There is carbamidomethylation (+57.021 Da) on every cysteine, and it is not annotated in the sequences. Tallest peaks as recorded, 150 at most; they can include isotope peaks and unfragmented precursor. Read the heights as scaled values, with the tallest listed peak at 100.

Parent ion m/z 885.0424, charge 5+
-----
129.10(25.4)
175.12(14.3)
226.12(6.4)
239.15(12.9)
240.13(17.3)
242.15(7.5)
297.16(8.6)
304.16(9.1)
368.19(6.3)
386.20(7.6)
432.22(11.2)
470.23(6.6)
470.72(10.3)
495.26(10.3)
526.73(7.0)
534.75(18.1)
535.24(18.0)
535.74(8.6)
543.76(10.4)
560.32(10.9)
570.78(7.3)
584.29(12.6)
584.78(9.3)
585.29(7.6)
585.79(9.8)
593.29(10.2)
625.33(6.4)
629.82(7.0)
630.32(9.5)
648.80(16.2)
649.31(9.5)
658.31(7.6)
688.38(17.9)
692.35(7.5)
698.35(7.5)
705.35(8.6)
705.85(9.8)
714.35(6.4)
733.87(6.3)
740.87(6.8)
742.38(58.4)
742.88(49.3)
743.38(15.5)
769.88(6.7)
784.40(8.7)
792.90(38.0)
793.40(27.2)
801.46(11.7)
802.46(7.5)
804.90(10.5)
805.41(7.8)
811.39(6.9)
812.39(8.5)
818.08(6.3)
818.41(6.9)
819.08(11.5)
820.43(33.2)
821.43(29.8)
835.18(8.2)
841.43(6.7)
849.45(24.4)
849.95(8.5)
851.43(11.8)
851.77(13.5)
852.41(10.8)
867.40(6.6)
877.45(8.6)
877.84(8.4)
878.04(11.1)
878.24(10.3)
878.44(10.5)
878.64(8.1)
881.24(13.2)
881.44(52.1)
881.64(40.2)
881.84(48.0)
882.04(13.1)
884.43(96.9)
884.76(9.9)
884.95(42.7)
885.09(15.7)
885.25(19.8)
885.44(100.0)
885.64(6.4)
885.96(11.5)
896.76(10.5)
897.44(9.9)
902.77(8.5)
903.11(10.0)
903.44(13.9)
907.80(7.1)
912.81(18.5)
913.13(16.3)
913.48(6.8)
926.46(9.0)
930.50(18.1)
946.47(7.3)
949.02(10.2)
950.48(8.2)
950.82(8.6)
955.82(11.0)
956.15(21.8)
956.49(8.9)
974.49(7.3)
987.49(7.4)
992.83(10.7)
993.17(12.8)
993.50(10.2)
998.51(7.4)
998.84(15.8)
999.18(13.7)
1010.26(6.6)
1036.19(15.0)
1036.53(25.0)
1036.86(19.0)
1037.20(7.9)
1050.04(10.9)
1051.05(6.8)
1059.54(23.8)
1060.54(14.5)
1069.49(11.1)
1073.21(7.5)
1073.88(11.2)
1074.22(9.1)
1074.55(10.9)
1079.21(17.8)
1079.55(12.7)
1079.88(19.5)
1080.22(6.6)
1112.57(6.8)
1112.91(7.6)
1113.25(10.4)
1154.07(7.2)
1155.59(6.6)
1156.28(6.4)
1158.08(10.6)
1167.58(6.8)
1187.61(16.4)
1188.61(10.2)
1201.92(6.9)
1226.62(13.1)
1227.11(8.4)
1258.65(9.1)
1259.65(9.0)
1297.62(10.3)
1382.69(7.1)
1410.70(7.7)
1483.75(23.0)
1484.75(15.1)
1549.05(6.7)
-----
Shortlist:
- QKEKEDAQEVELQEGKVHSESDKAITPQAQEELQKQER picked at isotope +1, 85%
- other, 15%
Mods: none
Elemental formula: C184H303N55O71
Monoisotopic mass: 4419.1790 Da
Bond coverage: 24 of 37
Species: Homo sapiens
Annotation: 175.12 (y1), 304.16 (y2), 432.22 (y3), 560.32 (y4), 688.38 (y5), 801.46 (y6), 930.50 (y7), 1059.54 (y8), 1187.61 (y9), 1258.65 (y10), 629.82 (y10²⁺), 1483.75 (y12), 742.38 (y12²⁺), 495.26 (y12³⁺), 792.90 (y13²⁺), 849.45 (y14²⁺), 949.02 (y16²⁺), 1050.04 (y18²⁺), 1158.08 (y20²⁺), 1226.62 (y21²⁺), 818.08 (y21³⁺), 912.81 (y24³⁺), 955.82 (y25³⁺), 998.51 (y26³⁺), 1036.19 (y27³⁺), 1079.21 (y28³⁺), 386.20 (b3), 543.76 (b9²⁺), 593.29 (b10²⁺), 714.35 (b12²⁺), 585.79 (y9-NH3²⁺), 733.87 (y12-NH3²⁺), 784.40 (y13-NH3²⁺), 239.15 (b2-H2O), 240.13 (b2-NH3), 368.19 (b3-H2O), 625.33 (b5-H2O), 811.39 (b7-H2O), 470.23 (b8-H2O²⁺), 470.72 (b8-NH3²⁺), 1069.49 (b9-NH3), 534.75 (b9-H2O²⁺), 535.24 (b9-NH3²⁺), 1167.58 (b10-H2O), 584.29 (b10-H2O²⁺), 648.80 (b11-H2O²⁺), 705.35 (b12-H2O²⁺), 705.85 (b12-NH3²⁺), 769.88 (b13-NH3²⁺), 926.46 (b16-H2O²⁺), 881.24 (precursor-H2O⁵⁺), 881.44 (precursor-NH3⁵⁺), 226.12 (int(PQ)), 242.15 (int(LQ)), 297.16 (int(PQA)), 535.74 (b9-NH3²⁺ iso1), 630.32 (y10²⁺ iso1), 649.31 (b11-H2O²⁺ iso1), 742.88 (y12²⁺ iso1), 743.38 (y12²⁺ iso2), 793.40 (y13²⁺ iso1), 802.46 (y6 iso1), 812.39 (b7-H2O iso1), 818.41 (y21³⁺ iso1), 849.95 (y14²⁺ iso1), 881.64 (precursor-NH3⁵⁺ iso1), 881.84 (precursor-NH3⁵⁺ iso2), 882.04 (precursor-NH3⁵⁺ iso3), 913.13 (y24³⁺ iso1), 956.15 (y25³⁺ iso1), 998.84 (y26³⁺ iso1), 999.18 (y26³⁺ iso2), 1036.53 (y27³⁺ iso1), 1036.86 (y27³⁺ iso2), 1037.20 (y27³⁺ iso3), 1060.54 (y8 iso1), 1079.55 (y28³⁺ iso1), 1079.88 (y28³⁺ iso2), 1080.22 (y28³⁺ iso3), 1188.61 (y9 iso1), 1227.11 (y21²⁺ iso1), 1259.65 (y10 iso1), 1484.75 (y12 iso1)

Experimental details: Sample origin: Homo sapiens. Sample details: clinical group: histologically normal; time: fetal; material: heart; extract: basic reversed-phase peptide fractionation; method: basic reversed-phase fractionation, LTQ Orbitrap Elite; fraction: 01. The digesting enzyme was trypsin. Fragmentation by HCD.